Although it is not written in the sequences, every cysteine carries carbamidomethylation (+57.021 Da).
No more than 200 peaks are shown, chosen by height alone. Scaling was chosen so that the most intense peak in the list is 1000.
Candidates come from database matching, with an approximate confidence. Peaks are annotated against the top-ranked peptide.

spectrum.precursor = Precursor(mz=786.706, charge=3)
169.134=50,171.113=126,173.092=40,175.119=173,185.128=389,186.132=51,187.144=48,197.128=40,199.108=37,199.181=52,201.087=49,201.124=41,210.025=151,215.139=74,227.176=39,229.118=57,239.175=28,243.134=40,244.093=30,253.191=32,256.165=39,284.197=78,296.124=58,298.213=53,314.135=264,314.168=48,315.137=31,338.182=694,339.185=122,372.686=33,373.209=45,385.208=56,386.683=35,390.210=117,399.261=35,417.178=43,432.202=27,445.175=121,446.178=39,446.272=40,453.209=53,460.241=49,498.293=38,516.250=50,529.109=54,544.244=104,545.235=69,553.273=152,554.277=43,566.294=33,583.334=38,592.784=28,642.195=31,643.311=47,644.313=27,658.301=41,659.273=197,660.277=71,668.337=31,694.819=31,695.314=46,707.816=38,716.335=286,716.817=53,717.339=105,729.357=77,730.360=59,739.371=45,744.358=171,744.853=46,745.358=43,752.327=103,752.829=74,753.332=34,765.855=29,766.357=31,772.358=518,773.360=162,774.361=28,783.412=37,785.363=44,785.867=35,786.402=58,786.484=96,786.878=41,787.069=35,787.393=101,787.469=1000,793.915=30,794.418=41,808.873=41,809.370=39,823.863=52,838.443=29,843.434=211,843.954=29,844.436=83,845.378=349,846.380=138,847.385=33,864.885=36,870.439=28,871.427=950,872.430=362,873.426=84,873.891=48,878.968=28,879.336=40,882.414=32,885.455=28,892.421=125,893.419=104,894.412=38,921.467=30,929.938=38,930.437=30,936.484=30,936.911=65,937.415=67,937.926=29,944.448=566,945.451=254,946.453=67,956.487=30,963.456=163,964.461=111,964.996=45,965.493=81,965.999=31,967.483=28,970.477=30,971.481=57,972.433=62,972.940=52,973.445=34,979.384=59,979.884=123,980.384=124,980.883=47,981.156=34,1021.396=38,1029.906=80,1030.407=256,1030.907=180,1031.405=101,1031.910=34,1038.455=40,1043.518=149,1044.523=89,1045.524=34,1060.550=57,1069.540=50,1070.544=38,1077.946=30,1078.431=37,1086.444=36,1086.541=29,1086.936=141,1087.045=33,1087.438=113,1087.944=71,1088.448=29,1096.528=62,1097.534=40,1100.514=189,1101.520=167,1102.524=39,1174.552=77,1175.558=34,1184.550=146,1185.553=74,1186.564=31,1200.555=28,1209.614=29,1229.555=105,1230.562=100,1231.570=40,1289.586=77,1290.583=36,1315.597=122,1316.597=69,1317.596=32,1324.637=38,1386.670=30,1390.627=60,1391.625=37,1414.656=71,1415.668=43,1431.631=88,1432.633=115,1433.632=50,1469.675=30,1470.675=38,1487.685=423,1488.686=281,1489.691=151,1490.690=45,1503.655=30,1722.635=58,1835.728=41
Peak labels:
175.119 → y_1
390.210 → y_3
553.273 → y_4
716.335 → y_5
845.378 → y_6
944.448 → y_7
1043.518 → y_8
1174.552 → y_9
1289.586 → y_10
1390.627 → y_11
1487.685 → y_12
545.235 → b_5
659.273 → b_6
772.358 → b_7
386.683 → b_7^2+
871.427 → b_8
1184.550 → b_11
592.784 → b_11^2+
1315.597 → b_12
658.301 → b_12^2+
1414.656 → b_13
1469.675 → y_12-H2O
843.434 → a_8
1386.670 → a_13
169.134 → internal-VP-CO
171.113 → internal-PT-CO
197.128 → internal-VP
199.108 → internal-PT
201.124 → internal-VE-CO
229.118 → internal-VE
296.124 → internal-PTD-H2O
314.135 → internal-PTD
445.175 → internal-PTDM
544.244 → internal-PTDMV
643.311 → internal-PTDMVV
315.137 → internal-PTD isotope
446.178 → internal-PTDM isotope
554.277 → y_4 isotope
644.313 → internal-PTDMVV isotope
660.277 → b_6 isotope
717.339 → y_5 isotope
773.360 → b_7 isotope
774.361 → b_7 2nd isotope
844.436 → a_8 isotope
846.380 → y_6 isotope
847.385 → y_6 2nd isotope
872.430 → b_8 isotope
873.426 → b_8 2nd isotope
945.451 → y_7 isotope
946.453 → y_7 2nd isotope
1044.523 → y_8 isotope
1045.524 → y_8 2nd isotope
1175.558 → y_9 isotope
1185.553 → b_11 isotope
1186.564 → b_11 2nd isotope
1290.583 → y_10 isotope
1316.597 → b_12 isotope
1317.596 → b_12 2nd isotope
1391.625 → y_11 isotope
1415.668 → b_13 isotope
1470.675 → y_12-H2O isotope
1488.686 → y_12 isotope
1489.691 → y_12 2nd isotope
1490.690 → y_12 3rd isotope
Ranking:
1. SRADDNLVPTDMVVEYYSQR (prob. 99%)
Mods: none
Elemental formula: C100H156N28O36S
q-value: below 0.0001
From protein: Alkene reductase (H16_A1667, Q0KB25)
Position in protein: 36-55
Species: Cupriavidus necator
Measured neutral mass: 2357.096 Da
Order taken from the database: S1-D5, S18-Q19

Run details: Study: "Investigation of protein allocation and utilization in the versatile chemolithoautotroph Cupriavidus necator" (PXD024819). Organism of origin: Cupriavidus necator H16. The sample: strain: H16 (DSM 428); genome: GCA_000009285.2; material: whole cells; setting: chemostat steady state; medium: minimal medium, ammonium limitation (fructose carbon source); dilution rate: 0.20 per hour. The digestion used trypsin. The mass spectrometer used was Q Exactive HF, with HCD as the fragmentation method.